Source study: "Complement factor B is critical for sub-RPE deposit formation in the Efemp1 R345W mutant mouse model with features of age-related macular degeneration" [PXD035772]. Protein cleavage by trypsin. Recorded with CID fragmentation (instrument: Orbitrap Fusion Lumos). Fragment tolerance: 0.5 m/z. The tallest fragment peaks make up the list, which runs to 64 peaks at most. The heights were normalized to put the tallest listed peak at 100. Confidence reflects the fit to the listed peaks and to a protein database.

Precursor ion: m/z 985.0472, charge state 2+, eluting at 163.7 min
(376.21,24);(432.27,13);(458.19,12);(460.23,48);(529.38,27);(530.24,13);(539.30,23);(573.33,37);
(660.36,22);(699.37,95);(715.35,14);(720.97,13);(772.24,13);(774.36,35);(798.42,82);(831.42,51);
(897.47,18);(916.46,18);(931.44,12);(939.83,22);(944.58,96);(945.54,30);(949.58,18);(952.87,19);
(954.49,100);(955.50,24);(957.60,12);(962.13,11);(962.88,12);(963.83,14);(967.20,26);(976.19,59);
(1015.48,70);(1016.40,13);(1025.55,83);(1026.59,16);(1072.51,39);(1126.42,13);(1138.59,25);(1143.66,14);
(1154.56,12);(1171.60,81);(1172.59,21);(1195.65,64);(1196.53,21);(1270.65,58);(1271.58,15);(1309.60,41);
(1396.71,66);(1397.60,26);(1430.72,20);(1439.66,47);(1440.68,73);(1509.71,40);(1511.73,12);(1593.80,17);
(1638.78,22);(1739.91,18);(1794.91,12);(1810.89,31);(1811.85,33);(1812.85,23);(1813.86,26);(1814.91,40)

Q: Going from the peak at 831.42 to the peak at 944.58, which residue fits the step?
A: Spacing 113.16 -> leucine or isoleucine (L/I), residue mass 113.08.

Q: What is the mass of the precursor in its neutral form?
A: 1968.080 Da, where the mass equals 2 times (m/z − 1.00728).

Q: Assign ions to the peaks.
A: 376.21 [y1], 432.27 [a2], 460.23 [b2], 539.30 [y2], 573.33 [b3], 660.36 [b4], 699.37 [y3], 774.36 [b5], 798.42 [y4], 831.42 [b6], 897.47 [y5], 916.46 [a7], 944.58 [b7], 945.54 [b7 iso1], 954.49 [y6], 955.50 [y6 iso1], 976.19 [p-H2O++], 1015.48 [b8], 1016.40 [b8 iso1], 1025.55 [y7], 1026.59 [y7 iso1], 1072.51 [b9], 1138.59 [y8], 1143.66 [a10], 1154.56 [b10-NH3], 1171.60 [b10], 1172.59 [b10 iso1], 1195.65 [y9], 1196.53 [y9 iso1], 1270.65 [b11], 1271.58 [b11 iso1], 1309.60 [y10], 1396.71 [y11], 1397.60 [y11 iso1], 1430.72 [b12], 1509.71 [y12], 1593.80 [b13], 1638.78 [y13]

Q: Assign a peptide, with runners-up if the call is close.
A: [TMT6plex]-TELSNGLAGVVC[Carbamidomethyl]YK[TMT6plex]
Conf.: 99%